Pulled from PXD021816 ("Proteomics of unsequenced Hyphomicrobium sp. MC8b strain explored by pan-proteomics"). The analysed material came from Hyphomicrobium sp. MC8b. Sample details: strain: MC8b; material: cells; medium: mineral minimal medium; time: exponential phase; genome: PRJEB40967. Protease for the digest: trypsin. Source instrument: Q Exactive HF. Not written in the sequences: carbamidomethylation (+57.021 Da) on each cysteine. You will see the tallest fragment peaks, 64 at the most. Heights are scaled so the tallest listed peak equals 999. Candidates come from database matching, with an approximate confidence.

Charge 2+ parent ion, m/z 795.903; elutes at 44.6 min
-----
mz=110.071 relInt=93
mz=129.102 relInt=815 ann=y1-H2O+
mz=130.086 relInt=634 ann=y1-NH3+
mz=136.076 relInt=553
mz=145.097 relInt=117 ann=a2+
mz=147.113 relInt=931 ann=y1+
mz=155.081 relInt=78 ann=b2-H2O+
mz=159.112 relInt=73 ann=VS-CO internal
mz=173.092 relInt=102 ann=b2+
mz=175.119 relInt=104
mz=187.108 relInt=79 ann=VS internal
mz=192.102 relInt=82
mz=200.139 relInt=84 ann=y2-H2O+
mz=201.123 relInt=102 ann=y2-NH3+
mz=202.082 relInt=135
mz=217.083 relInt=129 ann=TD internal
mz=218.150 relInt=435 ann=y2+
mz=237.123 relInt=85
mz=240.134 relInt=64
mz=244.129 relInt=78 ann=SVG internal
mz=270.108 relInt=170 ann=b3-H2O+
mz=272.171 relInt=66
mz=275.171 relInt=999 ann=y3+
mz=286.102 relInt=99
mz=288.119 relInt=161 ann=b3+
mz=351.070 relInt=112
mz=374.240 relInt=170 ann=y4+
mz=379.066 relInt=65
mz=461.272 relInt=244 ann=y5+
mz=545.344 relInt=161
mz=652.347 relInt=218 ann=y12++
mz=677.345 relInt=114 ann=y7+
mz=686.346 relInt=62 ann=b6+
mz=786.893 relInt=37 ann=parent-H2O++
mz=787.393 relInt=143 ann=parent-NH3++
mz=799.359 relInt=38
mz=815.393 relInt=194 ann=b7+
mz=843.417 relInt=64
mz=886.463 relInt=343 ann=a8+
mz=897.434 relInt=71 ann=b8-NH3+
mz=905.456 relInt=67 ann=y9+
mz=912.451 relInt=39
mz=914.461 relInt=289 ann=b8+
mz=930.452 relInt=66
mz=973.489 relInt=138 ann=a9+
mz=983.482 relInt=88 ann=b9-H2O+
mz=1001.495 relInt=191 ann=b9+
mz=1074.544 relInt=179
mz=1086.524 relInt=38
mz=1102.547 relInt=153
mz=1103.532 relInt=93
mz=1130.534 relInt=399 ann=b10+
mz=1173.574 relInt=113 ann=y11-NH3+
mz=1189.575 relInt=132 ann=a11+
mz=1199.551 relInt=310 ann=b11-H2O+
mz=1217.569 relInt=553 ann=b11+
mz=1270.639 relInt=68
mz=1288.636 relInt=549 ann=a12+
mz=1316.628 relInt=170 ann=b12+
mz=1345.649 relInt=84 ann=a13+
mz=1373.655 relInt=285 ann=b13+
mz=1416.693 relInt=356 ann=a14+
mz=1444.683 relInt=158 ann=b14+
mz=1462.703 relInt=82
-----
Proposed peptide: ATDLEREVSESVGAK
Conf.: 99%
Theoretical neutral mass: 1589.7897 Da; Matched intensity: 81%; Order not fixed by the main ion series: A1-T2, L4-R6